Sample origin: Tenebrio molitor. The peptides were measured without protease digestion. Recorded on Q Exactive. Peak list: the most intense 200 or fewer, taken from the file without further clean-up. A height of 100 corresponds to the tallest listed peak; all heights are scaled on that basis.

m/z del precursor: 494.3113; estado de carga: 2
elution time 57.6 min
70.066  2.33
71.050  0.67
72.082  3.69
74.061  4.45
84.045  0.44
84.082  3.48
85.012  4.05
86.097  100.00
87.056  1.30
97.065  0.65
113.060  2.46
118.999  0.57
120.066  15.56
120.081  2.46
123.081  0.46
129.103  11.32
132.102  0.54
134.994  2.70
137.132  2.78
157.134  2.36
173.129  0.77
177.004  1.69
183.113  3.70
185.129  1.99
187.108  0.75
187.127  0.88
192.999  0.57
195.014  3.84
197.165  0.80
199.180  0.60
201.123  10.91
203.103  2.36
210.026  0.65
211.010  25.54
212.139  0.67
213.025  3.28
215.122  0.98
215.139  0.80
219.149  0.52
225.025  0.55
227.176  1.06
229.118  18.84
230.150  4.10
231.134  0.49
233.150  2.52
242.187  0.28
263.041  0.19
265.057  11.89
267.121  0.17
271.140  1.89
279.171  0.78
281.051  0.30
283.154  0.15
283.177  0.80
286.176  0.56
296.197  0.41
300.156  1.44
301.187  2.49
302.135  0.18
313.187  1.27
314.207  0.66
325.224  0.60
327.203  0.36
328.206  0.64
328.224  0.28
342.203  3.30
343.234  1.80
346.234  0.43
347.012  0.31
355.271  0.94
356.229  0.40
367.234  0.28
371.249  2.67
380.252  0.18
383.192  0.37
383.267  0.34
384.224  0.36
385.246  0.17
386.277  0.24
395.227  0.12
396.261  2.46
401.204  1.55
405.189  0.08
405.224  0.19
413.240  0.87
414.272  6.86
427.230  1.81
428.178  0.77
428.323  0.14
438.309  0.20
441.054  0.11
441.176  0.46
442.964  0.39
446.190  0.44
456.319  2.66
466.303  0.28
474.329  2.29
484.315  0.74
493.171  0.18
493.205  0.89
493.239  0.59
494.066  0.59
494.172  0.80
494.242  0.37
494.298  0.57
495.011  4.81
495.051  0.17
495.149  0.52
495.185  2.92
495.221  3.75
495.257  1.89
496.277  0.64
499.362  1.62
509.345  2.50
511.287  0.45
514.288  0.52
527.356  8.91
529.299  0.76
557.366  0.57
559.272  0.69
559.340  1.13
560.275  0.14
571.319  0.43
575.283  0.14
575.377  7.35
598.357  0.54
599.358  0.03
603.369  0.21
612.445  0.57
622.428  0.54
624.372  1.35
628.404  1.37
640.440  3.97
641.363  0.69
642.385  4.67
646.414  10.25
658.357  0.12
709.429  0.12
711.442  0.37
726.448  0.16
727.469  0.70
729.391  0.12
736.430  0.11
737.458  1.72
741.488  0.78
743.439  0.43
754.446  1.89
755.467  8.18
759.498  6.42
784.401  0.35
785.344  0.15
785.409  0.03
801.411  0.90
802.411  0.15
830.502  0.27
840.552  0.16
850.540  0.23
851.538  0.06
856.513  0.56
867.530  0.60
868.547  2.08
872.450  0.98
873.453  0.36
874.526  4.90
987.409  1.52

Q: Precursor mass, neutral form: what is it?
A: By the relation M = (m/z − 1.00728) × 2, M is 986.608 Da.

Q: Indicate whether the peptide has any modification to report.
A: No modifications to list.

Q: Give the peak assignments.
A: 120.066 is y1 +T, 233.150 is y2 +L, 346.234 is y3 +I, 474.329 is y4 +K, 575.377 is y5 +T, 646.414 is y6 +A, 759.498 is y7 +I, 380.252 is y7^2, 874.526 is y8 +D, 229.118 is b2 +ID, 342.203 is b3 +I, 413.240 is b4 +A, 514.288 is b5 +T, 642.385 is b6 +K, 755.467 is b7 +I, 868.547 is b8 +L, 215.139 is y2-18, 328.224 is y3-18, 456.319 is y4-18, 557.366 is y5-18, 628.404 is y6-18, 741.488 is y7-18, 371.249 is y7-18^2, 856.513 is y8-18, 395.227 is b4-18, 496.277 is b5-18, 624.372 is b6-18, 737.458 is b7-18, 850.540 is b8-18, 201.123 is a2, 314.207 is a3, 385.246 is a4, 727.469 is a7, 840.552 is a8, 157.134 is int IA-28, 185.129 is int IA, 199.180 is int IL-28, 212.139 is int TK-18, 227.176 is int IL, 230.150 is int TK, 242.187 is int KI, 283.177 is int ATK-18, 286.176 is int IAT, 300.156 is int DIA, 301.187 is int ATK, 325.224 is int TKI-18, 343.234 is int TKI, 355.271 is int KIL, 401.204 is int DIAT, 414.272 is int IATK, 74.061 is imm(T), 84.082 is imm(K-17), 86.097 is imm(L/I), 851.538 is b8-18 M+1

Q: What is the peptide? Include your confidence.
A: IDIATKILT
Confidence: confident